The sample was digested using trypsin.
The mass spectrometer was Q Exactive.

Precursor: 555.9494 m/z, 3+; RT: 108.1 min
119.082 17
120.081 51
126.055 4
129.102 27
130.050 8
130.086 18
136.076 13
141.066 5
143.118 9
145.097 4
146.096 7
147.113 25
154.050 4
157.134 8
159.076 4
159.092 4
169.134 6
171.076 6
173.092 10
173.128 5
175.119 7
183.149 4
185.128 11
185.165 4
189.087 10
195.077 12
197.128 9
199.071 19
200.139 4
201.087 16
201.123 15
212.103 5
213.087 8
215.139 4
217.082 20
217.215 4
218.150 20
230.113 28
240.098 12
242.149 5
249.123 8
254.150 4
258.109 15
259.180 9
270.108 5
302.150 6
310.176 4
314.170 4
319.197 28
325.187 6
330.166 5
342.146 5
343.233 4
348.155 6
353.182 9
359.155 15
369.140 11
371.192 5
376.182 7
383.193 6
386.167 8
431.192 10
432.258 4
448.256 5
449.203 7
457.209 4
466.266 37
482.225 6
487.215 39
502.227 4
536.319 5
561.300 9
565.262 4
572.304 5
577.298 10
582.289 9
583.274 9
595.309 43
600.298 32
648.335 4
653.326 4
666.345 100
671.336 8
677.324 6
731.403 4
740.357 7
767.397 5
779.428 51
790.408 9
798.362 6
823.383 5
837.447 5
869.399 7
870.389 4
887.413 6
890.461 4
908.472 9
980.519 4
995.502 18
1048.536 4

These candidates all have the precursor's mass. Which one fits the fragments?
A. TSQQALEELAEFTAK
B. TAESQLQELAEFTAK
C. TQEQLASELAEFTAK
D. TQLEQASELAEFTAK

C fits best. Ion matches (b and y): 10 for A, 10 for B, 15 for C and 13 for D.

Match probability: 99%
Fragment ions: Imm-F (120.081); y1-H2O (129.102); y1-NH3 (130.086); internal AS-H2O (141.066); internal TA-CO (145.097); y1 (147.113); internal LA-CO (157.134); internal AS (159.076); internal TA (173.092); internal LA (185.128); internal SE-CO (189.087); internal SE-H2O (199.071); y2-H2O (200.139); internal AE (201.087); y2-NH3 (201.123); b2-H2O (212.103); b2-NH3 (213.087); internal SE (217.082); y2 (218.150); b2 (230.113); internal QE-H2O (240.098); internal QL (242.149); internal FT (249.123); internal QE (258.109); internal ELA (314.170); y3 (319.197); internal SEL (330.166); internal AEF (348.155); internal EQL-H2O (353.182); b3 (359.155); internal EQL (371.192); internal QEQ (386.167); y4-H2O (448.256); internal AEFT (449.203); y4 (466.266); b4 (487.215); a5 (572.304); y5-H2O (577.298); b5-H2O (582.289); b5-NH3 (583.274); y5 (595.309); b5 (600.298); y6-H2O (648.335); b6-H2O (653.326); y6 (666.345); b6 (671.336); b7-H2O (740.357); y7 (779.428); b8-H2O (869.399); b8-NH3 (870.389); b8 (887.413); y8-H2O (890.461); y8 (908.472); y9 (995.502); y10-H2O (1048.536)